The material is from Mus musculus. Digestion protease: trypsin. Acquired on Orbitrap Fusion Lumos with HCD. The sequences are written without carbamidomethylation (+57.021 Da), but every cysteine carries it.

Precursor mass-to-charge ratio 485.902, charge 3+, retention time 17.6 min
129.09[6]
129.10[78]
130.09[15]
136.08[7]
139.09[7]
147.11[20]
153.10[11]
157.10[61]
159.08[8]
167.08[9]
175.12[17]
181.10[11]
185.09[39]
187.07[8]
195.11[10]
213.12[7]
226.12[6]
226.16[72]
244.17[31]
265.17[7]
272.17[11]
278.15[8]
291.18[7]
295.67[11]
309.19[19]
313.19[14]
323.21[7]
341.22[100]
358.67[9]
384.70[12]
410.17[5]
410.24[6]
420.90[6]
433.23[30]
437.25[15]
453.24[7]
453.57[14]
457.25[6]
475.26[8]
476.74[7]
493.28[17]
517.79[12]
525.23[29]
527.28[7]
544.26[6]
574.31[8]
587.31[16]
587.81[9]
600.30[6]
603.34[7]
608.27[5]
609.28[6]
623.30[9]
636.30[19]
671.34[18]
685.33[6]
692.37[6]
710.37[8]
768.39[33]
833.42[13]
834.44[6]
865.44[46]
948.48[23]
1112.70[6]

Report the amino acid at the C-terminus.
K (lysine).

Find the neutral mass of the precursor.
Result 1454.684 Da; calc: (m/z − 1.00728) × 3.

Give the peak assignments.
147.11: y1 +K
244.17: y2 +P
341.22: y3 +P
527.28: y5 +GE
671.34: y7 +GS
768.39: y8 +P
384.70: y8 2+
865.44: y9 +P
433.23: y9 2+
636.30: y12 2+ +PKT[Phospho]
185.09: b2 +PS
410.24: b4 +PK
129.10: y1-H2O
130.09: y1-NH3
226.16: y2-H2O
323.21: y3-H2O
948.48: y10-H3PO4
587.31: y12-H3PO4 2+
167.08: b2-H2O
493.28: b5-H3PO4
295.67: b6-H3PO4 2+
157.10: a2
453.24: parent-H3PO4 3+
159.08: internal GE-CO
187.07: internal GE
195.11: internal PP
313.19: internal SPK
525.23: internal PPGSGE

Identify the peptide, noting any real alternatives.
PSPKT[Phospho]PPGSGEPPK
Posterior probability: 0.99

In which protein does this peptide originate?
Microtubule-associated protein tau (Mapt, P10637), residues 469 to 482.

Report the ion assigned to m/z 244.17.
At m/z 244.17: y2, corresponding to the last 2 residues (PK), charge 1+.

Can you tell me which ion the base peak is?
m/z: 341.22 | Ion: y3 | Description: the last 3 residues (PPK), charge 1+

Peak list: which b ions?
b2 and b4.